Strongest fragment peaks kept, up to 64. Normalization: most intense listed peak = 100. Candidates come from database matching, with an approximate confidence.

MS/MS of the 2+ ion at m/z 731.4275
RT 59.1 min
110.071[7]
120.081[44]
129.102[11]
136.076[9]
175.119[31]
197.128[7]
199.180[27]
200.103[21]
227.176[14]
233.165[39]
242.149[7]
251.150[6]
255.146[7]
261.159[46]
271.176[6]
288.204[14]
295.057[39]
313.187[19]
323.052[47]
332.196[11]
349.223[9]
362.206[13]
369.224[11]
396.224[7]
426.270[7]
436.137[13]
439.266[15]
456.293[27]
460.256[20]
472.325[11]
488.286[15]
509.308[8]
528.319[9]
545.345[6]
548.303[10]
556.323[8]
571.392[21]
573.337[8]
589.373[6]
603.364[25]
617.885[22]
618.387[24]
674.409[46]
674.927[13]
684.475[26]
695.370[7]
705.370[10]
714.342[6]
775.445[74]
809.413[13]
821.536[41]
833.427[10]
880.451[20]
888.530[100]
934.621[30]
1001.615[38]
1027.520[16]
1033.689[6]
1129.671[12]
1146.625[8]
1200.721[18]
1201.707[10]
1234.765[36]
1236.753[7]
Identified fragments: 175.119 y1 +R, 288.204 y2 +L, 456.293 y4 +PA, 603.364 y5 +F, 775.445 y7 +TA, 888.530 y8 +L, 1001.615 y9 +I, 1129.671 y10 +Q, 1200.721 y11 +A, 261.159 b2 +FL, 332.196 b3 +A, 460.256 b4 +Q, 573.337 b5 +I, 271.176 y2-NH3, 439.266 y4-NH3, 233.165 a2, 545.345 a5, 199.180 IL-CO internal, 200.103 AQ internal, 227.176 IL internal, 242.149 QI internal, 313.187 LAQ internal, 426.270 LAQI internal, 120.081 imm(F)
Best match: FLAQILTAFPALR selected as M+1 (90%)
Theoretical neutral mass: 1459.8551 Da; Source protein: Gem-associated protein 4 (GEMIN4, P57678); Species: Homo sapiens; Residues whose order the peaks leave open: F1-L2, T7-A8, P10-A11

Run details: The material is from Homo sapiens. Proteins were cut into peptides with trypsin. Ion dissociation was performed by HCD.